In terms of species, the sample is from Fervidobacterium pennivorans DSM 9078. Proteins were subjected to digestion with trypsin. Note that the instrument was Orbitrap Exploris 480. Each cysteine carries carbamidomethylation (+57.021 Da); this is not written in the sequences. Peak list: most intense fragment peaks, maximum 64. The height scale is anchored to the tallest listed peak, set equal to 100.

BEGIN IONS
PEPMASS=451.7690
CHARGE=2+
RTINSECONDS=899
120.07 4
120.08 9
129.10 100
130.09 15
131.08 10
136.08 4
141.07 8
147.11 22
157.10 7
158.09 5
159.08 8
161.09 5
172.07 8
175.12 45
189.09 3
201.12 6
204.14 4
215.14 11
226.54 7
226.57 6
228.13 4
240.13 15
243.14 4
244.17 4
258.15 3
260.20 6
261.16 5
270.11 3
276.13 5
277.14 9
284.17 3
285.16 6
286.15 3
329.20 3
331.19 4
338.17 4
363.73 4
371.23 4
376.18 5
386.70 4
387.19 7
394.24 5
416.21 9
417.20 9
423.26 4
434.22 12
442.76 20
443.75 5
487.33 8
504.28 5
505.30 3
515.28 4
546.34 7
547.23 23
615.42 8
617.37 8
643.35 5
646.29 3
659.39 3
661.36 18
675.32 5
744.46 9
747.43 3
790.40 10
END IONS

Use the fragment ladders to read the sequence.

Precursor neutral mass is 901.523 Da (m/z 451.7690, charge state 2+).

y series read C-terminus first; origin at water plus a proton (19.018):
y1 147.11: +128.09 = K
y2 260.20: +113.09 = L/I
y4 487.33: +227.13 = possibly A + R, or L/I + N, or Q + V (order not shown)
y5 615.42: +128.09 = K
y6 744.46: +129.04 = E
From the last y ion up to MH+: 158.07 = possibly A + S, or G + T (order not shown)

b-ion ladder, read starting at the N-terminus, from a single proton (1.007):
b2 159.08: +158.07 = possibly A + S, or G + T (order not shown)
b4 416.21: +257.13 = possibly A + W, or E + K, or R + T (order not shown)
b5 515.28: +99.07 = V
b6 643.35: +128.07 = Q
From the final b ion to the whole peptide (MH+ minus water): 241.17 = possibly K + L/I (order not shown)

These singly charged ions give only part of the sequence: [158.07 Da]EKVQLK. L stands for leucine or isoleucine, which have the same mass.

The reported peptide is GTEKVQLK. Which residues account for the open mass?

Gap 158.07 -> GT (158.069)
Its calculated mass is 901.523 Da, and the precursor gives 901.523.

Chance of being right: 0.99
Assigned peaks:
y1-H2O: 129.10
y1-NH3: 130.09
a2: 131.08
b2-H2O: 141.07
y1: 147.11
b2: 159.08
y4++: 244.17
b5++: 258.15
y2: 260.20
b3-H2O: 270.11
y6-H2O++: 363.73
y3-NH3: 371.23
b4: 416.21
y7++: 423.26
prec-H2O++: 442.76
y4: 487.33
b5: 515.28
y5: 615.42
b6: 643.35
y6: 744.46
Likely also present: NGLIKDGGK, 2+, precursor 451.26. Ions: b2 172.07, y2 204.14, y3 261.16, b3 285.16, y4 376.18, y5 504.28, y6 617.37